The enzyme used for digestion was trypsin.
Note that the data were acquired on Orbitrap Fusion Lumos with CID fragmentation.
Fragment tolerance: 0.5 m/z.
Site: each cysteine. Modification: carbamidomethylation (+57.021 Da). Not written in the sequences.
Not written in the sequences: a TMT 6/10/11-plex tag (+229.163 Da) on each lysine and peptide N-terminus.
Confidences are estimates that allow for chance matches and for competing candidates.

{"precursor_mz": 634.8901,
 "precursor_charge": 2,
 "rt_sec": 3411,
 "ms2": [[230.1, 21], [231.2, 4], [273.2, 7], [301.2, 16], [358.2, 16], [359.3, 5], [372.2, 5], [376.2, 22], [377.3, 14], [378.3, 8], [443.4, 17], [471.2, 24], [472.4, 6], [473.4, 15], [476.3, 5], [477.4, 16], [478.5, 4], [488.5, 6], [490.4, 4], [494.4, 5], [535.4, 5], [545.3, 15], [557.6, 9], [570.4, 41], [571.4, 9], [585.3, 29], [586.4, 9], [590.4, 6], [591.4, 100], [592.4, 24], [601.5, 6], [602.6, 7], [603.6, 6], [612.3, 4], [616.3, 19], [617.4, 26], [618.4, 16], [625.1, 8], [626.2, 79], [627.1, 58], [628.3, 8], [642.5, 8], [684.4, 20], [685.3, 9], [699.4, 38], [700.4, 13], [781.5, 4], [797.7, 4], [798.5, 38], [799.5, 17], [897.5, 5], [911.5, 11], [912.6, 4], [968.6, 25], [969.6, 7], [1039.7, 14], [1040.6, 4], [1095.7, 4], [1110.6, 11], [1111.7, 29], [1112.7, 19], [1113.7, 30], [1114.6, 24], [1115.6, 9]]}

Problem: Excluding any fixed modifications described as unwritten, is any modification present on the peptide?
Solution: No modification to report.

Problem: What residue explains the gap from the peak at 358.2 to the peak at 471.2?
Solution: The residue matching the gap of 113.0 is leucine or isoleucine (L/I), residue mass 113.1.

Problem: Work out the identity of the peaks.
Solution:
273.2: a1
301.2: b1
358.2: b2
376.2: y1
443.4: a3
471.2: b3
472.4: b3+i
473.4: y2
570.4: y3
571.4: y3+i
585.3: b4
586.4: b4+i
626.2: parent-H2O^2
642.5: b5
684.4: y5
685.3: y5+i
699.4: b6
700.4: b6+i
781.5: y6-NH3
798.5: y6
799.5: y6+i
911.5: y7
912.6: y7+i
968.6: y8
969.6: y8+i

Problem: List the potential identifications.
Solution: AGINGGPPK - 99%